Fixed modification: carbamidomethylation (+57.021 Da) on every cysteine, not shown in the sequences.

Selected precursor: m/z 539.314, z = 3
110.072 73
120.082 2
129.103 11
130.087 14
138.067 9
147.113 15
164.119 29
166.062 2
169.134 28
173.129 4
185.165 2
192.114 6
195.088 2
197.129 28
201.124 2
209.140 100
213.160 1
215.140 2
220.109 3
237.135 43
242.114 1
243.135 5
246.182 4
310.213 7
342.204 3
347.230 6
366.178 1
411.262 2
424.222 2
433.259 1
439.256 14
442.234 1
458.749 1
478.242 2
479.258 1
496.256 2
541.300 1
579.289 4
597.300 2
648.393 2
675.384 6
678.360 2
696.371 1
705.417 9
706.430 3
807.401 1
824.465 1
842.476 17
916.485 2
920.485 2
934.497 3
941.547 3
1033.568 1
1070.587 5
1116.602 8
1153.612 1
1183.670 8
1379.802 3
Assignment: HVPVIEVHGTTVTVK
Reliability: 0.99
Also possible: nothing close
Molecular formula: C73H122N20O21 | Explained intensity: 82% | Bonds covered: 10 of 14 | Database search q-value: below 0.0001 | Observed mass: 1614.920 Da
Assigned peaks: imm H = 110.072, y1-18 = 129.103, y1-17 = 130.087, y1 = 147.113, int VP-28 = 169.134, int TV-28 = 173.129, int VI-28 = 185.165, int HG = 195.088, int VP = 197.129, int TV = 201.124, a2 = 209.140, int VI = 213.160, y4-17^2 = 215.140, b2 = 237.135, int IE = 243.135, y2 = 246.182, int PVI = 310.213, int VIE = 342.204, y3 = 347.230, int EVH = 366.178, b4 = 433.259, int PVIE = 439.256, y6 = 648.393, b6 = 675.384, y7 = 705.417, y8-18 = 824.465, y8 = 842.476, y9 = 941.547, y10 = 1070.587, y11 = 1183.670, y13 = 1379.802

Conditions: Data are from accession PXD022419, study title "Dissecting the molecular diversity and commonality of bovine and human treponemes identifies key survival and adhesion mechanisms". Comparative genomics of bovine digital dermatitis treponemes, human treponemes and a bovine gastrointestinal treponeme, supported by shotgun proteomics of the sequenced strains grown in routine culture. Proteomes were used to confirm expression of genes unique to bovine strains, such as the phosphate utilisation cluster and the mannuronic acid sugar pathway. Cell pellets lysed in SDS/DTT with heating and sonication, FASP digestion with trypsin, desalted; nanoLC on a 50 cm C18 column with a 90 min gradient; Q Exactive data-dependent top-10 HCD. The sample was digested using trypsin. The measurements were made on Q Exactive.